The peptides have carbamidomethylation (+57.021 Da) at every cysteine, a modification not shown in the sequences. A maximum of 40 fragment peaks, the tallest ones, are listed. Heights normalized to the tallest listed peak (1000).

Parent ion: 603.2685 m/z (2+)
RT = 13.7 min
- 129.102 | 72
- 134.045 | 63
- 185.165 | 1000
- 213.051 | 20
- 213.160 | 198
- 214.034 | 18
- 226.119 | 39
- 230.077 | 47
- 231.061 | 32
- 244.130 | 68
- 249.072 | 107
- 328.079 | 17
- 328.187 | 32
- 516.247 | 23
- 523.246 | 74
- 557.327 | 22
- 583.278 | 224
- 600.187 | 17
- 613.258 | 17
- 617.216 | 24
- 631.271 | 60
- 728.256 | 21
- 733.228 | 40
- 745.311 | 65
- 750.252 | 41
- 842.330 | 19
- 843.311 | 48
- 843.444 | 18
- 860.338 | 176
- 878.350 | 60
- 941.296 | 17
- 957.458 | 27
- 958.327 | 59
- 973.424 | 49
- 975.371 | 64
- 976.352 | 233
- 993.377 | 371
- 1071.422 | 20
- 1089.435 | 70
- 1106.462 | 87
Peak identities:
- 134.045: y1
- 249.072: y2
- 750.252: y7
- 878.350: y8
- 993.377: y9
- 1106.462: y10
- 213.160: b2
- 328.187: b3
- 557.327: b5
- 957.458: b9
- 231.061: y2-H2O
- 733.228: y7-NH3
- 860.338: y8-H2O
- 975.371: y9-H2O
- 976.352: y9-NH3
- 1089.435: y10-NH3
- 185.165: a2
- 230.077: int(ND)
- 244.130: int(DK)
Leading candidate: VIDKTGNDNDD
ID confidence: 0.99
Mass error: +1.4 ppm; Matched intensity: 75%; Backbone bonds with an ion: 7 of 10; Order taken from the database: G6-N9

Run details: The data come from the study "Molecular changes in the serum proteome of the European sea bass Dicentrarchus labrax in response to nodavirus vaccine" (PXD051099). Sample: Dicentrarchus labrax. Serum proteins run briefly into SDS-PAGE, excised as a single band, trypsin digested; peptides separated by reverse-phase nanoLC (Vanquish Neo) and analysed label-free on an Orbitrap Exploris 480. Experimental condition: material: blood serum. For digestion, trypsin was used. The instrument in this experiment was Orbitrap Exploris 480.